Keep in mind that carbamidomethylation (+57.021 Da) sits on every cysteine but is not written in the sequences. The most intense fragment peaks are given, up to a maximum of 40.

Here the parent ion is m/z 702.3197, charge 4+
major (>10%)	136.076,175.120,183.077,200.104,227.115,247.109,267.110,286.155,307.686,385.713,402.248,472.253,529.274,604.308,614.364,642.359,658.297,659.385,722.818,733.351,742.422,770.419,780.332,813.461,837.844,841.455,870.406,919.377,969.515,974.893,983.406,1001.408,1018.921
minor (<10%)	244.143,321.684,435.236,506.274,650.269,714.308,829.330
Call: SRLDGLQAQYDDECREHESDVQR - 99%
Precursor mass error: +4.4 ppm
Backbone bonds with an ion: 16 of 22
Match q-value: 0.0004
Protein match: Uncharacterized protein (MGAL_10B077567, A0A8B6HIW0)
Fragment assignments: 175.120 is y1, 402.248 is y3, 604.308 is y5, 733.351 is y6, 870.406 is y7, 658.297 is y10^2+, 722.818 is y11^2+, 780.332 is y12^2+, 837.844 is y13^2+, 919.377 is y14^2+, 983.406 is y15^2+, 1018.921 is y16^2+, 244.143 is b2, 472.253 is b4, 529.274 is b5, 642.359 is b6, 321.684 is b6^2+, 770.419 is b7, 385.713 is b7^2+, 841.455 is b8, 969.515 is b9, 286.155 is y2-17, 714.308 is y11-17^2+, 829.330 is y13-17^2+, 974.893 is y15-17^2+, 227.115 is b2-17, 614.364 is a6, 742.422 is a7, 813.461 is a8, 200.104 is internal QA, 267.110 is internal EH, 136.076 is imm. Y

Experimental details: The biological material was derived from Mytilus galloprovincialis. Marine mussels were exposed for 3 days to benzo[a]pyrene, fullerene (nC60) or mixtures of benzo[a]pyrene with 1 mg/L nC60, against a DMSO vehicle control, to study the interaction of the two contaminants. Label-free shotgun proteomics of digestive gland tissue (3 pooled mussels per replicate) was used alongside DNA damage biomarkers and chemical uptake measurements. The sample: material: digestive gland. Digestion was done with trypsin. Spectrometer: LTQ Orbitrap Velos.